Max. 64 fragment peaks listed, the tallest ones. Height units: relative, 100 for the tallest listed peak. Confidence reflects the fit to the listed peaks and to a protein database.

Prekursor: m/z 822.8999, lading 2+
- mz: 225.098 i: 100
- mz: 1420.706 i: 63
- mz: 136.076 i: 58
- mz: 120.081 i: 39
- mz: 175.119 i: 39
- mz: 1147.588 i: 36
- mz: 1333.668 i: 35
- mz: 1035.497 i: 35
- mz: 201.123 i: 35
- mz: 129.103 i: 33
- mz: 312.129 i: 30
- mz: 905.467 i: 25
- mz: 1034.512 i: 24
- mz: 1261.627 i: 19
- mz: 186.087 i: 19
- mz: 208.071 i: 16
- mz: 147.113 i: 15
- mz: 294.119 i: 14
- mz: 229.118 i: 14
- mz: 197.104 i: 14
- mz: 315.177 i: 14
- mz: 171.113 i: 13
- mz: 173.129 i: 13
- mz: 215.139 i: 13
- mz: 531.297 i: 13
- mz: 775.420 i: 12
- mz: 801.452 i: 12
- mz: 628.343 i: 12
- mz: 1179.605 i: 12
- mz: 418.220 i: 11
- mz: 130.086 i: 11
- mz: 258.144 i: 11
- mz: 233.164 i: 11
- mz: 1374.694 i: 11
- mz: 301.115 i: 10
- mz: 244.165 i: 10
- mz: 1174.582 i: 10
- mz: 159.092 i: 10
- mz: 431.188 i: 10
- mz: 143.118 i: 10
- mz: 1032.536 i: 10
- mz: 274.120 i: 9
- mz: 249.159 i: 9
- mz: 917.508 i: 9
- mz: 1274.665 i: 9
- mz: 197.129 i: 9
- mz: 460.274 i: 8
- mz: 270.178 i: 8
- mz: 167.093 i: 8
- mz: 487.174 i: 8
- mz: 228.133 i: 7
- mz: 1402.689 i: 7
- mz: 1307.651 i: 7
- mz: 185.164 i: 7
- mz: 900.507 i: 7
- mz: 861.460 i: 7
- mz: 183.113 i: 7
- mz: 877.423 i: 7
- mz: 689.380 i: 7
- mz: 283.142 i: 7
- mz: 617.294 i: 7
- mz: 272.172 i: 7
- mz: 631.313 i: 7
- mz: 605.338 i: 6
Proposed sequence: SHSWLETC[Carbamidomethyl]IIGWR
Posterior probability: 99%
Mass error: -1.6 ppm
Bonds covered: 8 of 12
Taxon: Schistosoma mansoni
Neutral mass: 1643.785 Da
Annotation: 225.10 = b2; 1420.71 = y11; 175.12 = y1; 1147.59 = y9; 1333.67 = y10; 312.13 = b3; 905.47 = y7; 1034.51 = y8; 294.12 = b3-18; 197.10 = a2; 531.30 = y4; 418.22 = y3; 159.09 = Imm-W; 1402.69 = y11-18

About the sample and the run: Sample: Schistosoma mansoni. Sample details: material: male head; time: adult, 45 days after mouse infection; sex: male. The protease used was trypsin.